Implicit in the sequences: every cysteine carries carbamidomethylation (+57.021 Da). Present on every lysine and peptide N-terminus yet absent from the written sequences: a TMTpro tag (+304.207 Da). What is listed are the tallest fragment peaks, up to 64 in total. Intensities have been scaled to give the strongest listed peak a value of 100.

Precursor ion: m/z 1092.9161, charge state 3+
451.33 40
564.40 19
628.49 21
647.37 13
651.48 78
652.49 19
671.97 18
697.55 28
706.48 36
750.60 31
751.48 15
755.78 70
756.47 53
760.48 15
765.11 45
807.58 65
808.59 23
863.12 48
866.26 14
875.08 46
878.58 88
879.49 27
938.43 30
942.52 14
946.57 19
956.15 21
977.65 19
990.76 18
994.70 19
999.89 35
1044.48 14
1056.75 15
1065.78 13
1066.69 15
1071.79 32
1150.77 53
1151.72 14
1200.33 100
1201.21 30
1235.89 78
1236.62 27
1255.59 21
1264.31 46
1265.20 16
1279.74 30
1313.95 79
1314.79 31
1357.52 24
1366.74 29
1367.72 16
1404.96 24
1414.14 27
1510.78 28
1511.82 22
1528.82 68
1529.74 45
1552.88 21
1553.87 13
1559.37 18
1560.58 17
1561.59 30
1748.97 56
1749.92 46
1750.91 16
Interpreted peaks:
mz,ion
451.33,y1
564.40,y2
651.48,y3
750.60,y4
807.58,y5
878.58,y6
977.65,y7
1279.74,y10
1366.74,y11
1552.88,y12
1748.97,y14
875.08,y14²⁺
647.37,b3
760.48,b4
946.57,b6
628.49,b9²⁺
671.97,b10²⁺
1528.82,b12
765.11,b12²⁺
863.12,b14²⁺
956.15,b15²⁺
999.89,b16²⁺
1150.77,b19²⁺
1200.33,b20²⁺
1235.89,b21²⁺
1264.31,b22²⁺
1313.95,b23²⁺
1357.52,b24²⁺
1414.14,b25²⁺
866.26,y14-H2O²⁺
1510.78,b12-H2O
990.76,b16-H2O²⁺
1404.96,b25-H2O²⁺
652.49,y3 M+1
751.48,y4 M+1
808.59,y5 M+1
879.49,y6 M+1
1367.72,y11 M+1
1511.82,b12-H2O M+1
1529.74,b12 M+1
1553.87,y12 M+1
1749.92,y14 M+1
Possible sequences:
1. GWVLGEHGDSSVPVWSGMNVAGVSLK [0.99]
Calculated mass: 3275.7258 Da
Share of listed intensity explained: 73%
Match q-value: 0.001
Protein match: L-lactate dehydrogenase A chain (LDHA, P00338)
Location: 187-212
Organism: Homo sapiens
Precursor neutral mass: 3275.726 Da
Residues the ladder does not order: G1-V3, G5-E6, H7-D9, S11-V12, P13-V14, G17-N19

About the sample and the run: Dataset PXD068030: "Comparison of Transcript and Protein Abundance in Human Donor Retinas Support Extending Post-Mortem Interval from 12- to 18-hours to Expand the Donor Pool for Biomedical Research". The sample was prepared from Homo sapiens. Digestion was done with trypsin. Recorded with CID fragmentation (instrument: Orbitrap Eclipse). Fragment tolerance: 0.5 m/z.